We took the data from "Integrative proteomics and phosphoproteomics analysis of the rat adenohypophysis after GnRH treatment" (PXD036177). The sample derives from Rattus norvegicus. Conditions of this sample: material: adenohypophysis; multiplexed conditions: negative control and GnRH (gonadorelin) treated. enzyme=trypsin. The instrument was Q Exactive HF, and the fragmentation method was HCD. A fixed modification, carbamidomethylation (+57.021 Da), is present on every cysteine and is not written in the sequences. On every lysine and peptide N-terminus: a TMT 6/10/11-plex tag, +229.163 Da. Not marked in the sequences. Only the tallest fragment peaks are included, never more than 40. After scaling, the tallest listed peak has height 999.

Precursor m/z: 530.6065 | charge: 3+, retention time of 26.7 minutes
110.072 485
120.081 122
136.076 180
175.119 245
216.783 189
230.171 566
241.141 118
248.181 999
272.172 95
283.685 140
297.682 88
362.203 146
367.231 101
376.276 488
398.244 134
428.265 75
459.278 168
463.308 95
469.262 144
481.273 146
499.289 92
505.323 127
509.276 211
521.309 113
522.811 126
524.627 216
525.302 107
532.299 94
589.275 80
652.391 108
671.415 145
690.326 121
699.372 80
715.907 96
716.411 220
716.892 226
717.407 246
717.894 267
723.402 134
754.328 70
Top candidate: HNLELTMAEM[+15.9949]R
Assignment confidence: 0.60
Other contenders: HNLELTM[+15.9949]AEMR, probability 0.35
Localization is not certain.
Protein: Zinc finger, MYND-type containing 8 (Zmynd8, A0A8I5XZV4) | Location: 1024-1034 | Organism: Rattus norvegicus | Observed mass: 1588.798 Da
Peak identities (best match): 175.12 (y1), 754.33 (y6), 367.23 (b1), 481.27 (b2), 241.14 (b2(2+)), 297.68 (b3(2+)), 723.40 (b4), 362.20 (b4(2+)), 589.28 (y5-CH4SO), 690.33 (y6-CH4SO), 509.28 (precursor-CH4SO(3+)), 110.07 (imm H), 230.17 (whole tag)